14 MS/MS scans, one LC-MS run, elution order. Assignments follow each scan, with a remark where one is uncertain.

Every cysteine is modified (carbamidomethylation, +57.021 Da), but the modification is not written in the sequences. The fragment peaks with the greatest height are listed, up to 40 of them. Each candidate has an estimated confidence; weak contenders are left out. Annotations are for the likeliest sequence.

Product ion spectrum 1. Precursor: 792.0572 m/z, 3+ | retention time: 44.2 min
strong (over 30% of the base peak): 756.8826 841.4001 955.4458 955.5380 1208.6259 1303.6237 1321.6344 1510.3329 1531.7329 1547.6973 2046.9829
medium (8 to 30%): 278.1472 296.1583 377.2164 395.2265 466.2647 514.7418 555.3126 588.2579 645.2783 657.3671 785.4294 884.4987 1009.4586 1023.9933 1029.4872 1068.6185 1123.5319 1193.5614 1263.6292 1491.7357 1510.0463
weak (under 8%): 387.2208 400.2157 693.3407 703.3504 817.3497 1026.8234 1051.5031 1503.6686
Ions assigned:
m/z 1023.99: y18++
m/z 1051.50: y8
m/z 2046.98: y18
Assignment: EVVPGYAGGHVEKPTYQQVCR
Conf.: 0.60
Alternatives: other - 0.40
Observed mass: 2373.150 Da

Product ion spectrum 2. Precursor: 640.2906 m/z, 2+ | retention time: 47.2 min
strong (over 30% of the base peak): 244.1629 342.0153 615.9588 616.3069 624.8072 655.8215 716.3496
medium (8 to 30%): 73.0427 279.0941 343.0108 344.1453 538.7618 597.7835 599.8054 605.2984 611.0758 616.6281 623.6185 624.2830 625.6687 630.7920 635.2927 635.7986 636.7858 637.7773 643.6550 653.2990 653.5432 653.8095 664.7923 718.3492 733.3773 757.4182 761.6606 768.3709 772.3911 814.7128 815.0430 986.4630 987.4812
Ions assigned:
m/z 716.35: y6
Assignment: EGTEFPEDDIK
Conf.: 0.60
Alternatives: other - 0.40
Observed mass: 1278.567 Da

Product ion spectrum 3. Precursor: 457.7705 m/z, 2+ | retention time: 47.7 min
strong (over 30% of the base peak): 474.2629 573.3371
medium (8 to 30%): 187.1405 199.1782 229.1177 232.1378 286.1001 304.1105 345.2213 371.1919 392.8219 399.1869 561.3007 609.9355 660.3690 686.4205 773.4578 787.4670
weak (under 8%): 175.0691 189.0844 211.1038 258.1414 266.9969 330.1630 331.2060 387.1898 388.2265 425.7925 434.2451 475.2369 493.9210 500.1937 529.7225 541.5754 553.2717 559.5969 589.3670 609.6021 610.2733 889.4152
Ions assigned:
m/z 211.10: b2-H2O
m/z 229.12: b2
m/z 589.37: y5
m/z 686.42: y6
Assignment: IDPTISIR
Conf.: 0.90
Observed mass: 913.526 Da

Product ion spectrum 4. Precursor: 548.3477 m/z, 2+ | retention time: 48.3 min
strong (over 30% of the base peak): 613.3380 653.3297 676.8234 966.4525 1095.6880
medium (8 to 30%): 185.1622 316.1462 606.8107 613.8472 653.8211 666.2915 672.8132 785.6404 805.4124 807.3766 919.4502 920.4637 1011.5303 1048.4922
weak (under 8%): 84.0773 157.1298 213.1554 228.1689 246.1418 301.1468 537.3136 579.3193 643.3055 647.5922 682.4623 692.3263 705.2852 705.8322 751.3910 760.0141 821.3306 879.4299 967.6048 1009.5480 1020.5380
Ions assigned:
m/z 301.15: b3
m/z 682.46: y6
m/z 967.60: y9
m/z 1095.69: p
Assignment: KGDIVVPIVR
Conf.: 0.90
Observed mass: 1094.681 Da

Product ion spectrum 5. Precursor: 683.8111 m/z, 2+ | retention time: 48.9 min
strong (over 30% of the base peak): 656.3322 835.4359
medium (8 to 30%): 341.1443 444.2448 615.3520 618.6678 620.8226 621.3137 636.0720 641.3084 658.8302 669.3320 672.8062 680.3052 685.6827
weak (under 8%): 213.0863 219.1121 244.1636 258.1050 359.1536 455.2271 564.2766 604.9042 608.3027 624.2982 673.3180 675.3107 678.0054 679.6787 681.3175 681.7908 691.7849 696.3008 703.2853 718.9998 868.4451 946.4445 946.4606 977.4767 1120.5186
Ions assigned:
m/z 219.11: a2
m/z 675.31: p-NH3++
m/z 1120.52: y10
Assignment: M[Oxidation]VDIDDIESTGR
Conf.: 0.60
Alternatives: other - 0.40
Observed mass: 1365.608 Da

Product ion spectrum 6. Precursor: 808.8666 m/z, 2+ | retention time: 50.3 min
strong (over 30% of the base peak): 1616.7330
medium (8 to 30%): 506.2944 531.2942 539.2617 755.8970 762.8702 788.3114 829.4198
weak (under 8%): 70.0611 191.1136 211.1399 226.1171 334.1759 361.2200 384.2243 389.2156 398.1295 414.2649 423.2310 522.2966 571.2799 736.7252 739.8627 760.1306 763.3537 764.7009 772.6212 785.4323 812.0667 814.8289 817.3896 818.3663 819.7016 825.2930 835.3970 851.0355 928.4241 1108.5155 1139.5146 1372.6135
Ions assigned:
m/z 571.28: y4
m/z 928.42: y7
m/z 1139.51: y9-NH3
m/z 1372.61: y11
m/z 1616.73: p
Assignment: MISEEVNENNFYK
Conf.: 0.90
Observed mass: 1615.719 Da

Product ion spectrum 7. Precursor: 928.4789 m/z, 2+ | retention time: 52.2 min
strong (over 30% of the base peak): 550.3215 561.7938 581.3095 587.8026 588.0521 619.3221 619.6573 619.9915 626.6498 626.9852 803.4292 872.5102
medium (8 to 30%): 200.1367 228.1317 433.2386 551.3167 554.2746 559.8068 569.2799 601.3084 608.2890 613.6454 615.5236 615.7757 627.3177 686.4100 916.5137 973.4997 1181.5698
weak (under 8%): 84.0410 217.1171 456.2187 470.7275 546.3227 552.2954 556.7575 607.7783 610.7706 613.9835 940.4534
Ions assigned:
m/z 433.24: y4
m/z 456.22: b4
m/z 546.32: y5
m/z 803.43: y7
m/z 916.51: y8
m/z 940.45: b8
Assignment: QAQQIENQIEQIGTQK
Conf.: 0.90
Observed mass: 1854.943 Da

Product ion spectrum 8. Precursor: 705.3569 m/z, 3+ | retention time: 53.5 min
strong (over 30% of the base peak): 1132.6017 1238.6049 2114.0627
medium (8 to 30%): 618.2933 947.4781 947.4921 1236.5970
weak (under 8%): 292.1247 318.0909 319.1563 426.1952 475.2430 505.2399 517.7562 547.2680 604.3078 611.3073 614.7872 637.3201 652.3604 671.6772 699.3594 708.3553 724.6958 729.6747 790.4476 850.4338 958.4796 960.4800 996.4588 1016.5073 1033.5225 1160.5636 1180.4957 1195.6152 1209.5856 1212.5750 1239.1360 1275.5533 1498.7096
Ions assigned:
m/z 671.68: y19+++
m/z 699.36: p-H2O+++
m/z 790.45: y8
m/z 958.48: y18++
m/z 996.46: b9
m/z 2114.06: p
Assignment: TPDGNQFVHTLNGTAIATTR
Conf.: 0.60
Alternatives: other - 0.40
Observed mass: 2113.049 Da

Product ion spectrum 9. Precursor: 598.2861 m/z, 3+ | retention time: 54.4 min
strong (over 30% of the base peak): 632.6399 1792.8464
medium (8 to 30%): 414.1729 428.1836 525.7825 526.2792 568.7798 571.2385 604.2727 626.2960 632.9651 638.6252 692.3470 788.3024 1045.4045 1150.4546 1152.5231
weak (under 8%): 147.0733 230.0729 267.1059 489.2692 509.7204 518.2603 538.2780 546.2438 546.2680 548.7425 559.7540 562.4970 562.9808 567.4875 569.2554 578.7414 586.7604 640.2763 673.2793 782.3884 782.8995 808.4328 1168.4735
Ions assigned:
m/z 230.07: b2
m/z 673.28: b6
m/z 692.35: y6
m/z 782.39: y14++
m/z 1792.85: p
Assignment: DNDAEKIDSLSEELSK
Conf.: 0.60
Alternatives: other - 0.40
Observed mass: 1791.836 Da

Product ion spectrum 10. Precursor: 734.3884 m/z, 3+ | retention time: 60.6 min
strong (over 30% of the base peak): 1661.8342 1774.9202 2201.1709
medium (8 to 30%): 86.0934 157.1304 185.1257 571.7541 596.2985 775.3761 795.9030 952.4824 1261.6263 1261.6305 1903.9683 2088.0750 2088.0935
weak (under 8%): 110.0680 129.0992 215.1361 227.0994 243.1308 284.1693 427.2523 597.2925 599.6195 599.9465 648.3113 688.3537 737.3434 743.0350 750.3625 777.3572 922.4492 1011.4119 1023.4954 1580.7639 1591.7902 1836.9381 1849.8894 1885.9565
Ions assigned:
m/z 157.13: a2
m/z 185.13: b2
m/z 284.17: y2
m/z 427.25: b4
m/z 775.38: y6
m/z 795.90: y13++
m/z 922.45: y7
m/z 952.48: y16++
m/z 1261.63: y10
m/z 1661.83: y14
m/z 1774.92: y15
m/z 1885.96: y16-H2O
m/z 1903.97: y16
m/z 2088.08: y18
m/z 2201.17: p
Assignment: IAIELANSKPELFTENFHK
Conf.: 0.99
Observed mass: 2200.143 Da

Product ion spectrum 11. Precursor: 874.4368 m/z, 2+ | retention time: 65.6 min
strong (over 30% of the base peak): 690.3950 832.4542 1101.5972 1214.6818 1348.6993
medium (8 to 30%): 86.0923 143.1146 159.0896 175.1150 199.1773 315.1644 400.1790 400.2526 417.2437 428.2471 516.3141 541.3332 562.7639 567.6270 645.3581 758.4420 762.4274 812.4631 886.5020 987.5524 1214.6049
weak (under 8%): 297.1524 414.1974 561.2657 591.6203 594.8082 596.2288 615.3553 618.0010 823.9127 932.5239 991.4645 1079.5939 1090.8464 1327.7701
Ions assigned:
m/z 400.18: b4
m/z 690.40: y6
m/z 823.91: y15++
m/z 932.52: y8
m/z 1079.59: y9
m/z 1348.70: y12
Assignment: TPSNPGDFEIPFTVAR
Conf.: 0.90
Observed mass: 1746.859 Da

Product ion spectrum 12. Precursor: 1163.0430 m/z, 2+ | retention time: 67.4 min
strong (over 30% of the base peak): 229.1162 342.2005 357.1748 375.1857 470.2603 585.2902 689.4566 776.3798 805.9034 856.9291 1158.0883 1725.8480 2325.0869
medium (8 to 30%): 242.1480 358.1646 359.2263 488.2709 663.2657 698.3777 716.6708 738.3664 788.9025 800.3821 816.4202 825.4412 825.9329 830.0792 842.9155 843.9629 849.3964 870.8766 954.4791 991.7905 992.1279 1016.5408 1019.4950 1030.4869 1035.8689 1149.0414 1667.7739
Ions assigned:
m/z 776.38: y7
m/z 1019.50: y9
m/z 2325.09: p
Assignment: ICNETGFGLGASVWGSVDQAEK
Conf.: 0.60
Alternatives: other - 0.40
Observed mass: 2324.071 Da

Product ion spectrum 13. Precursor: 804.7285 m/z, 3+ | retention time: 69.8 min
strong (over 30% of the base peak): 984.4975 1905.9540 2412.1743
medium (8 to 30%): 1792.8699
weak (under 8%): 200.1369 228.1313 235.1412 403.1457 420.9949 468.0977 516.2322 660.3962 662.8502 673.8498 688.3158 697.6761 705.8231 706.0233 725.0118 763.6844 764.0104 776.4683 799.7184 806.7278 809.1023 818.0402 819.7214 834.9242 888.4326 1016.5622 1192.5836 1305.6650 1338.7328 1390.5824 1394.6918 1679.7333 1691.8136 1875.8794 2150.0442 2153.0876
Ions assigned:
m/z 235.14: a2
m/z 660.40: y6
m/z 1016.56: y9
m/z 2150.04: y18
m/z 2412.17: p
Assignment: VYNQFDEHYSINELTELVAK
Conf.: 0.60
Alternatives: other - 0.40
Observed mass: 2411.164 Da

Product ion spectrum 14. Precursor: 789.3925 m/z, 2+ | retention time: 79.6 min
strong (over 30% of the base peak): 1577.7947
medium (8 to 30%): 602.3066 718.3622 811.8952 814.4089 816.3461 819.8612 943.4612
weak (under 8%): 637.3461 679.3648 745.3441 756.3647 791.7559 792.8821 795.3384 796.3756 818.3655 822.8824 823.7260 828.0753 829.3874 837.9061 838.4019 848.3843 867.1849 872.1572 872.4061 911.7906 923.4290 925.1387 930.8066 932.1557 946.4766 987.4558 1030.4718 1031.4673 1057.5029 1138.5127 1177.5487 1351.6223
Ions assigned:
m/z 795.34: y6
m/z 1138.51: y9
m/z 1351.62: y11
m/z 1577.79: p
Assignment: ILNVETILEDMCK
Conf.: 0.90
Observed mass: 1576.770 Da

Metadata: Organism: Cuniculiplasma divulgatum. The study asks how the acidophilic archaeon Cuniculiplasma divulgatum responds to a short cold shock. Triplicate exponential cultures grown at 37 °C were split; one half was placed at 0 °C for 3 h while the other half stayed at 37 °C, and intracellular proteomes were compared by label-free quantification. The sample: strain: S5 (JCM 30642T); material: cells; medium: modified DSMZ medium 88. Proteolysis: trypsin.